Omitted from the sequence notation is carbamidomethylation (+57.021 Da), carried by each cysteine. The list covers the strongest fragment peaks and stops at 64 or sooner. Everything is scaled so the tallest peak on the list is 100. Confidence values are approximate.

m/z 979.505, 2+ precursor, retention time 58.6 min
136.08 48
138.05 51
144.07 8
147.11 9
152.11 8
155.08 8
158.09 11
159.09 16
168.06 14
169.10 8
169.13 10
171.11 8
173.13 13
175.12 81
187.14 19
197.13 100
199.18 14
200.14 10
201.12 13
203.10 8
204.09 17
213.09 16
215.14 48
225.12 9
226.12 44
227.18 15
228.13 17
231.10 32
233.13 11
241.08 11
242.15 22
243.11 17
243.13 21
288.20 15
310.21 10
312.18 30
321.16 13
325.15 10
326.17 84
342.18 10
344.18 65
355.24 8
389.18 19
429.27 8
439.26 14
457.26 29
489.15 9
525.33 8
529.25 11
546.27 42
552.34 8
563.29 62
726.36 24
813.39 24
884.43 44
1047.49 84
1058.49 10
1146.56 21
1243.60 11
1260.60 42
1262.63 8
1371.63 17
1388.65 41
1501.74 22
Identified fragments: 175.12 -> y(1) +R; 563.29 -> y(4) +PQY; 726.36 -> y(5) +Y; 813.39 -> y(6) +S; 884.43 -> y(7) +A; 1047.49 -> y(8) +Y; 1146.56 -> y(9) +V; 1260.60 -> y(10) +N; 1388.65 -> y(11) +Q; 1501.74 -> y(12) +L; 215.14 -> b(2) +LT; 344.18 -> b(3) +E; 457.26 -> b(4) +L; 158.09 -> y(1)-NH3; 321.16 -> y(2)-NH3; 546.27 -> y(4)-NH3; 1371.63 -> y(11)-NH3; 197.13 -> b(2)-H2O; 326.17 -> b(3)-H2O; 439.26 -> b(4)-H2O; 552.34 -> b(5)-H2O; 187.14 -> a(2); 429.27 -> a(4); 199.18 -> LL-CO internal; 203.10 -> TE-CO internal; 213.09 -> TE-H2O internal; 225.12 -> EL-H2O internal; 226.12 -> PQ internal; 227.18 -> LL internal; 231.10 -> TE internal; 242.15 -> LQ internal; 243.11 -> QN internal; 243.13 -> EL internal; 342.18 -> QNV internal; 355.24 -> LLQ internal; 389.18 -> YPQ internal; 136.08 -> imm(Y)
Candidate: LTELLQNVYASYPQYR (confidence 0.99)
Modifications: none
Elemental formula: C90H136N22O27
Matched intensity: 77%
Backbone bonds with an ion: 12 of 15
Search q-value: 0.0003
Neutral mass: 1956.995 Da
Residues whose order the peaks leave open: L1-T2, P13-Y15

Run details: Protease for the digest: trypsin. Precursor fragmentation: HCD.